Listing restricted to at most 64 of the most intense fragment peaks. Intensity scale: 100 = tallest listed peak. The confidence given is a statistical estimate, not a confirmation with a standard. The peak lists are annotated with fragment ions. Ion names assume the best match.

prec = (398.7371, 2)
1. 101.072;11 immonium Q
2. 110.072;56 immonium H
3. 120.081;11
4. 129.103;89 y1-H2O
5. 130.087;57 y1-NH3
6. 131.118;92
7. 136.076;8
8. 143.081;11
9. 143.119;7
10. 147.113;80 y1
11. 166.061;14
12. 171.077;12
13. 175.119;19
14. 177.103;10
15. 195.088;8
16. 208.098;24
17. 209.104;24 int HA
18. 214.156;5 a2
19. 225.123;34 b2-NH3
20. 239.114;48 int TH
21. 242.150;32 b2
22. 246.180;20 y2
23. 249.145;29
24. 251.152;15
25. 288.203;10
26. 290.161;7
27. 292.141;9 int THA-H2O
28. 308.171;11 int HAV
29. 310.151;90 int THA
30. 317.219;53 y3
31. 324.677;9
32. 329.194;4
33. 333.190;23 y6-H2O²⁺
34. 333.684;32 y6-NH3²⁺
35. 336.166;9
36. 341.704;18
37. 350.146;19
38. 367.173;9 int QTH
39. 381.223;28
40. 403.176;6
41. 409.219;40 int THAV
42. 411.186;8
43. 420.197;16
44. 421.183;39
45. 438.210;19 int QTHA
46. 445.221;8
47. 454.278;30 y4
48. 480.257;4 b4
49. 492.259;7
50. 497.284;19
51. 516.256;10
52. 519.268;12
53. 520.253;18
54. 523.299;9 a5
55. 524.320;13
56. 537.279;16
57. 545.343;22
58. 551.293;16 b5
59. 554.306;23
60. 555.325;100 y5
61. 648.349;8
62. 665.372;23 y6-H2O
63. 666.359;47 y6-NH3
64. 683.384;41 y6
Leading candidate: LQTHAVK
ID confidence: firm
Other contenders: nothing close
Elemental formula: C35H61N11O10; Monoisotopic mass: 795.4603 Da; Share of listed intensity explained: 63%; Bonds covered: 6 of 6; Observed mass: 795.460 Da; Stretches of unproven order: none

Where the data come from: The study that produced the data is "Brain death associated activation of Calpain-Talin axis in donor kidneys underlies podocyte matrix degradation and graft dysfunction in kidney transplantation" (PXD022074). Sample source (organism): Homo sapiens. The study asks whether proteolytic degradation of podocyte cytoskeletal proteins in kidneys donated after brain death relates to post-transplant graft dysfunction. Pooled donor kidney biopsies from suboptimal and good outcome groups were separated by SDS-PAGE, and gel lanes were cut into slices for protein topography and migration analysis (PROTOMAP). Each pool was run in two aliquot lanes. Sample details: run type: fraction series; material: kidney cortex biopsy, pooled; fraction: gel slice 12. enzyme=trypsin. Instrument = Q Exactive HF.